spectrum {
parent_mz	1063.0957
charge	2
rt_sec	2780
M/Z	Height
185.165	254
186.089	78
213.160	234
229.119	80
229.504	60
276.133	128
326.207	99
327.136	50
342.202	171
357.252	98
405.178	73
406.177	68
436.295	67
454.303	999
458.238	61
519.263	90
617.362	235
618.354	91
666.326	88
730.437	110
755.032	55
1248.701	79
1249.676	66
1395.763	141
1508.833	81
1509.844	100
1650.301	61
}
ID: IVEFQLFNQYIIYPPLK
Conf.: high
PTMs: none
Formula: C106H157N21O25
Theoretical neutral mass: 2124.1659 Da
Error: +5.1 ppm
Order taken from the database: I1-V2, F4-L6, N8-I11, P15-K17
Labelled peaks: {"357.252": "y3", "454.303": "y4", "617.362": "y5", "730.437": "y6", "1248.701": "y10", "1395.763": "y11", "213.160": "b2", "342.202": "b3", "1508.833": "b12", "436.295": "y4-H2O", "185.165": "a2", "229.119": "internal VE", "276.133": "internal FQ", "405.178": "internal EFQ", "1509.844": "b12 isotope"}

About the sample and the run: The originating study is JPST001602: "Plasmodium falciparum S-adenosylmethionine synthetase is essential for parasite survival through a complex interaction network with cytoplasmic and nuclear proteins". Sample details: organism: Plasmodium falciparum; strain: NF54; extract: streptavidin pull-down of biotinylated proteins; method: nanoLC-MS/MS Orbitrap Exploris 480 DDA positive mode. Digestion of the proteins employed trypsin. Fragmentation method: HCD.